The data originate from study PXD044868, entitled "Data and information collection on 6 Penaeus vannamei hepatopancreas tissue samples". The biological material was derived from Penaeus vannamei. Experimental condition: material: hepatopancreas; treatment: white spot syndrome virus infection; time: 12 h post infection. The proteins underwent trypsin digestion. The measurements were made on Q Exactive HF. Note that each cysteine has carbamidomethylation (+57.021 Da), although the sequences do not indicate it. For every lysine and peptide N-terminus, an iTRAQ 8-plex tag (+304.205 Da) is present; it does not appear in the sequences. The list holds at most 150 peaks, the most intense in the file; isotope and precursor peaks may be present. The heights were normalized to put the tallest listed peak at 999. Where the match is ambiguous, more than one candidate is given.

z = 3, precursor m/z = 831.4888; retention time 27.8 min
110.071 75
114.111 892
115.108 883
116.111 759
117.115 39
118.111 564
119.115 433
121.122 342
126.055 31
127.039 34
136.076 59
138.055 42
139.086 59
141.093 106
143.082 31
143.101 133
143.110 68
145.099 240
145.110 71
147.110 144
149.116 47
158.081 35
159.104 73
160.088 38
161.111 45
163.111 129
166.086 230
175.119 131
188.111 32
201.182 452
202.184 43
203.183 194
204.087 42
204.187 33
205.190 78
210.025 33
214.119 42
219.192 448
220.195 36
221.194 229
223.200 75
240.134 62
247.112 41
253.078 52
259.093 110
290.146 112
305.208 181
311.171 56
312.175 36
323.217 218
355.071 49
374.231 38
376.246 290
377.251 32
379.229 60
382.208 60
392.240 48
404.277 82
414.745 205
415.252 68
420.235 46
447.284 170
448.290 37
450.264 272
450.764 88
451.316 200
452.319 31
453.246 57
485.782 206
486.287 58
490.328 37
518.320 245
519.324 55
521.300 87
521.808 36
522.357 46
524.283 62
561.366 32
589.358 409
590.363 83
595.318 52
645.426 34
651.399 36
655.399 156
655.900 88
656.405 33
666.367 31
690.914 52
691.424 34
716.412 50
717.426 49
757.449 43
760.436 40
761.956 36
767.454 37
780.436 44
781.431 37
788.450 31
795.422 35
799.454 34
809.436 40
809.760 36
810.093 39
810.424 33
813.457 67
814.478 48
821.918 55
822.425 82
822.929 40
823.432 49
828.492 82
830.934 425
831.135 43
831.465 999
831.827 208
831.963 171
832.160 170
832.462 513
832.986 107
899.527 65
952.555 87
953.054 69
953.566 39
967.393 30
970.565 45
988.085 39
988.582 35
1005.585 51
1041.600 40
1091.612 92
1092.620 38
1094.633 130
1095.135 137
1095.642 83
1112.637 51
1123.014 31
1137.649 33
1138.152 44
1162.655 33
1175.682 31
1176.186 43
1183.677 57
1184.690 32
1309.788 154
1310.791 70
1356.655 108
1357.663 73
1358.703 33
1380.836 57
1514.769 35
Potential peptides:
1) AAAAPAAAAAAAPKEEAK (0.99)
Modified residues: only the fixed ones | Calculated mass: 2491.4527 Da | Precursor error: -3.2 ppm | Share of listed intensity explained: 43% | Bonds covered: 15 of 17 | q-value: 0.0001 | Protein match: 60S acidic ribosomal protein P0 (C7M84_022653, A0A3R7T0I1) | Protein positions: 280-297 | Order not shown by the fragments: P5-A6, P13-K14
Marked peaks: 114.111 reporter ion, 115.108 reporter ion, 116.111 reporter ion, 117.115 reporter ion, 118.111 reporter ion, 119.115 reporter ion, 121.122 reporter ion, 214.119 AAA internal, 240.134 AAP internal, 311.171 AAAP internal, 376.246 b1, 377.251 b1 isotope, 382.208 y4-NH3++, 447.284 b2, 448.290 b2 isotope, 451.316 y1, 452.319 y1 isotope, 453.246 PAAAAA internal, 490.328 a3, 518.320 b3, 519.324 b3 isotope, 522.357 y2, 561.366 a4, 589.358 b4, 590.363 b4 isotope, 651.399 y3, 655.399 y6++, 655.900 y6++ isotope, 656.405 y6++ 2nd isotope, 690.914 y7++, 717.426 y8-H2O++, 757.449 b6, 761.956 y9++, 780.436 y4, 788.450 PKEE internal, 828.492 b7, 899.527 b8, 952.555 y14++, 953.054 y14++ isotope, 970.565 b9, 988.085 y15++, 988.582 y15++ isotope, 1041.600 b10, 1094.633 b11-H2O, 1095.642 b11-H2O isotope, 1112.637 b11, 1183.677 b12, 1184.690 b12 isotope, 1309.788 y6, 1310.791 y6 isotope, 1380.836 y7